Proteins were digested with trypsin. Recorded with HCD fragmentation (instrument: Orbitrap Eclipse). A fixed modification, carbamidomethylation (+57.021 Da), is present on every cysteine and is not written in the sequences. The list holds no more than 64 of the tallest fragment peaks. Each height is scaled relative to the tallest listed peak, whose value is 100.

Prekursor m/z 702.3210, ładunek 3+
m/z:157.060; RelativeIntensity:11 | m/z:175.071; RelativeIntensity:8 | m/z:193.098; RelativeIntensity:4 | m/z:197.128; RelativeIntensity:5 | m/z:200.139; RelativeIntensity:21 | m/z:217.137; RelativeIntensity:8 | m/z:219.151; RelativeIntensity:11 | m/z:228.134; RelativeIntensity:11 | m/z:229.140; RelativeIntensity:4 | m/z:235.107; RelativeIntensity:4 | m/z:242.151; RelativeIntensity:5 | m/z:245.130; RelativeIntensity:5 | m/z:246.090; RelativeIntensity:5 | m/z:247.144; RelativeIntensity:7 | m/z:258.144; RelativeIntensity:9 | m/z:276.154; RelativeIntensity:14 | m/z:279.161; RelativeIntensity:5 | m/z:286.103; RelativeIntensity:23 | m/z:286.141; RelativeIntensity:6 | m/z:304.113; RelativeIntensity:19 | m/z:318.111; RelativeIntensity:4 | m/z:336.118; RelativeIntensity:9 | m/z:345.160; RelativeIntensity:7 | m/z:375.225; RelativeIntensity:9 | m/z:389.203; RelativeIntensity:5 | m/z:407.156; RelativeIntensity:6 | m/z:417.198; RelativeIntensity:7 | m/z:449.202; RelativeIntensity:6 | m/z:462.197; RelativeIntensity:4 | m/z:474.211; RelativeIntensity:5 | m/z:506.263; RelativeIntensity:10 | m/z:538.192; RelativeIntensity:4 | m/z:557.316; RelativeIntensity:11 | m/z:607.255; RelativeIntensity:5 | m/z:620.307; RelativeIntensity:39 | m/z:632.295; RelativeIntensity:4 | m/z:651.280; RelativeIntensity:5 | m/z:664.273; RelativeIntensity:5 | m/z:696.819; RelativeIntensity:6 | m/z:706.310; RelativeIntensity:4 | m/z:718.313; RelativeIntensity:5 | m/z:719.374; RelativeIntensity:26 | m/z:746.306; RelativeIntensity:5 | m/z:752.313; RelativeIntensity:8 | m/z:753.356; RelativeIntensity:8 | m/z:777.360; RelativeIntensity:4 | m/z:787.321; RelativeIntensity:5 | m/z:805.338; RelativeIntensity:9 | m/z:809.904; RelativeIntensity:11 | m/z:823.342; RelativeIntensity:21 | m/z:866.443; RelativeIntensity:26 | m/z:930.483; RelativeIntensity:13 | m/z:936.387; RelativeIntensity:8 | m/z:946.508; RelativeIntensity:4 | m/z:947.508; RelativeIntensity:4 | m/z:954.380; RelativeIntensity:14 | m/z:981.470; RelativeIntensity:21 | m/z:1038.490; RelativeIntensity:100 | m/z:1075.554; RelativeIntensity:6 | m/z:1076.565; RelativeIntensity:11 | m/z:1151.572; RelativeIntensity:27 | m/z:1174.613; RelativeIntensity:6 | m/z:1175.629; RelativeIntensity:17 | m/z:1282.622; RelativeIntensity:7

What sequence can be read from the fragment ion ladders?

The uncharged mass of the precursor at m/z 702.3210 (3+) is 2103.941 Da.

Reading from the C-terminal end, the y series starts at water plus a proton (19.018):
y2 276.154: +257.136 = a gap that could be A + W, or E + K, or R + T
y3 375.225: +99.071 = V
y4 506.263: +131.038 = M
y5 620.307: +114.044 = N
y6 719.374: +99.067 = V
y7 866.443: +147.069 = F
y8 981.470: +115.027 = D
y9 1038.490: +57.020 = G
y10 1151.572: +113.082 = L/I
y11 1282.622: +131.050 = M
Mass difference, last y ion to MH+: 822.33 = an unassigned stretch

b ladder (N-terminus first), start = proton (1.007):
b2 175.071: +174.064 = maybe S + S
b3 304.113: +129.042 = E
b4 417.198: +113.085 = L/I
b ion 752.313: +335.115 = an unassigned stretch
b ion 823.342: +71.029 = A
b ion 954.380: +131.038 = M

Reading, N- to C-terminus: <gap 174.064>EL<gap 335.115>AMLGDFVNMV<gap 257.136> (unresolved stretches are given as masses). Read L as L or I.

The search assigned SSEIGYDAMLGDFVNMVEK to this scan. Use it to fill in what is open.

174.064 = SS (calculated 174.064)
335.115 = GYD (calculated 335.112)
257.136 = EK (calculated 257.138)
Calculated mass 2103.949 Da; observed 2103.941 Da.

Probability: 99%
Labelled peaks:
ion	m/z
b2-H2O	157.060
b2	175.071
int ML-CO	217.137
int FV-CO	219.151
int ML	245.130
int NM	246.090
int FV	247.144
y2-H2O	258.144
y2	276.154
b3-H2O	286.103
int LGD	286.141
b3	304.113
int DAM	318.111
int GYD	336.118
int VNM	345.160
y3	375.225
a4	389.203
int GYDA	407.156
b4	417.198
int IGYD	449.202
y4	506.263
y5	620.307
y6	719.374
b7	752.313
b8-H2O	805.338
b8	823.342
y7	866.443
b9	954.380
y8	981.470
y9	1038.490
y10	1151.572
y11	1282.622